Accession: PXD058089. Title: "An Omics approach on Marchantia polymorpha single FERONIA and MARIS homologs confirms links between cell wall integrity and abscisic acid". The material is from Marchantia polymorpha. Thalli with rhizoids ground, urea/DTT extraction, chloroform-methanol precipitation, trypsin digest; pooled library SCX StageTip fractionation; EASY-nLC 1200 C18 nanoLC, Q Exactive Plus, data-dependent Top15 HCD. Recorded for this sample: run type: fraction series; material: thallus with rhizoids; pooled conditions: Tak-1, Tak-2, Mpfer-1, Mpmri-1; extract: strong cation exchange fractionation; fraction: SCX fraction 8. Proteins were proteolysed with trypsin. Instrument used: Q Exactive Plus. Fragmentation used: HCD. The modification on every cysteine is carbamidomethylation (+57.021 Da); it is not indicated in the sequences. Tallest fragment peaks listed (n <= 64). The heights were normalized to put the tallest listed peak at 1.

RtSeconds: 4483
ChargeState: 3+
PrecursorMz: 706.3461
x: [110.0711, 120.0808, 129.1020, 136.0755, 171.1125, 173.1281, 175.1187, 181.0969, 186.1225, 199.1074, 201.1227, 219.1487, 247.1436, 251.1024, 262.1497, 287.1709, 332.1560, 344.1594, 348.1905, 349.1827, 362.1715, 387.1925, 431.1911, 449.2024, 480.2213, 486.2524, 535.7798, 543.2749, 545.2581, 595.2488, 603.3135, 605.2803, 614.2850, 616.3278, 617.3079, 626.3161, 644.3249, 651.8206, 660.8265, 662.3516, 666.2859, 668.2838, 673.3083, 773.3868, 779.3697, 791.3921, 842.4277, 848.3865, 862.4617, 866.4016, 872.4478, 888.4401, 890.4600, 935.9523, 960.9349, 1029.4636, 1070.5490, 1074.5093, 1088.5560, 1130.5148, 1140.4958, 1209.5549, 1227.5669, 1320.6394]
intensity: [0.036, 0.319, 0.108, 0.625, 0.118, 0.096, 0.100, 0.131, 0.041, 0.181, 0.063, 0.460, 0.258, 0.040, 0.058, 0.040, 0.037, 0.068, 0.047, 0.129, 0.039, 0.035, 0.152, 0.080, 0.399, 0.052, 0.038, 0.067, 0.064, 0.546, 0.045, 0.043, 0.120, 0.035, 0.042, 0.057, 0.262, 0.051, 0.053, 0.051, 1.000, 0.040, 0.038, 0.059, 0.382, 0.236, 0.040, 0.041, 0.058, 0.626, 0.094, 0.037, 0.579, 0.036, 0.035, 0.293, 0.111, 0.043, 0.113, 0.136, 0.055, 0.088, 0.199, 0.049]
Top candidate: VFTGKEEVPTYSLADMSSR (99%)
Modifications: none
Calculated monoisotopic mass: 2116.0147 Da
Intensity explained: 88%
Backbone bonds with an ion: 15 of 18
Source protein: phenylalanine--tRNA ligase (AXG93_3340s1210, A0A176VSH9)
Residues: 135-153
Observed mass: 2116.016 Da
Stretches of unproven order: V1-F2, G4-E6
Interpreted peaks:
m/z 175.12: y1
m/z 262.15: y2
m/z 349.18: y3
m/z 480.22: y4
m/z 595.25: y5
m/z 666.29: y6
m/z 779.37: y7
m/z 866.40: y8
m/z 1029.46: y9
m/z 1130.51: y10
m/z 1227.57: y11
m/z 614.29: y11²⁺
m/z 935.95: y17²⁺
m/z 247.14: b2
m/z 348.19: b3
m/z 662.35: b6
m/z 791.39: b7
m/z 890.46: b8
m/z 1088.56: b10
m/z 626.32: b11²⁺
m/z 332.16: y3-NH3
m/z 848.39: y8-H2O
m/z 1209.55: y11-H2O
m/z 605.28: y11-H2O²⁺
m/z 773.39: b7-H2O
m/z 387.19: b7-H2O²⁺
m/z 872.45: b8-H2O
m/z 1070.55: b10-H2O
m/z 535.78: b10-H2O²⁺
m/z 617.31: b11-H2O²⁺
m/z 1320.64: b12-H2O
m/z 660.83: b12-H2O²⁺
m/z 219.15: a2
m/z 862.46: a8
m/z 171.11: internal PT-CO
m/z 173.13: internal SL-CO
m/z 181.10: internal PT-H2O
m/z 186.12: internal GK
m/z 199.11: internal PT
m/z 201.12: internal SL
m/z 251.10: internal YS
m/z 287.17: internal TGK
m/z 344.16: internal PTY-H2O
m/z 362.17: internal PTY
m/z 449.20: internal PTYS
m/z 486.25: internal KEEV
m/z 120.08: immonium F
m/z 136.08: immonium Y